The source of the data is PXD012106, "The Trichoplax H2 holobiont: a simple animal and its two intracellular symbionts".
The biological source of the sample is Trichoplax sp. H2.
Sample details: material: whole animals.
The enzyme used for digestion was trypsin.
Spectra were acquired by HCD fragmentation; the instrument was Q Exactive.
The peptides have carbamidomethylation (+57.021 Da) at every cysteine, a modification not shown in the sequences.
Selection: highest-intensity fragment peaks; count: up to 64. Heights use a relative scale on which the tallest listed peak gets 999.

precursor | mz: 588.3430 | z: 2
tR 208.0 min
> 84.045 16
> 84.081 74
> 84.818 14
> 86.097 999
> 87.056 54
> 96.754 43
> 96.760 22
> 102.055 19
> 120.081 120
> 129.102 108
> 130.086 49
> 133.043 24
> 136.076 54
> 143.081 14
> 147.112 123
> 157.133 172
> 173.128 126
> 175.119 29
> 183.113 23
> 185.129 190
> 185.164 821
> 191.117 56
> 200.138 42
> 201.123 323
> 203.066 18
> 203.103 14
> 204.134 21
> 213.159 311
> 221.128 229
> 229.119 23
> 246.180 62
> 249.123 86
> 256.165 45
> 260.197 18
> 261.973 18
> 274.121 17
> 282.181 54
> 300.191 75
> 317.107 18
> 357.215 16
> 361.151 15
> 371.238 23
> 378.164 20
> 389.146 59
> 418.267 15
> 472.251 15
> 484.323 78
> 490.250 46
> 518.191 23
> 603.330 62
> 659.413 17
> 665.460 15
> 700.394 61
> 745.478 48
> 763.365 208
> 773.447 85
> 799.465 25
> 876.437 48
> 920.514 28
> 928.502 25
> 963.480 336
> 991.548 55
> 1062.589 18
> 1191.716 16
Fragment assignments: y1 = 147.112, y2 = 204.134, y4 = 418.267, y6 = 659.413, y7 = 773.447, y8 = 920.514, y9 = 991.548, y10 = 1062.589, b2 = 185.129, b3 = 256.165, y1-H2O = 129.102, y1-NH3 = 130.086, y3-NH3 = 300.191, a2 = 157.133, immonium Q-NH3 = 84.045, immonium K-NH3 = 84.081, immonium L/I = 86.097, immonium N = 87.056, immonium F = 120.081
Best match: IAAFNIQTLGK (confidence 0.99)
Calculated monoisotopic mass: 1174.6710 Da
Precursor error: +0.4 ppm
Bonds covered: 8 of 10
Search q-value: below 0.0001
From protein: Deoxyribonuclease (TRIADDRAFT_25440, B3RWZ1)
Probably co-isolated: TFEVTDLPVR (2+), giving y1 = 175.119, b2 = 249.123, y3 = 371.238, b3 = 378.164, y4 = 484.323, y6 = 700.394, y7 = 799.465, y8 = 928.502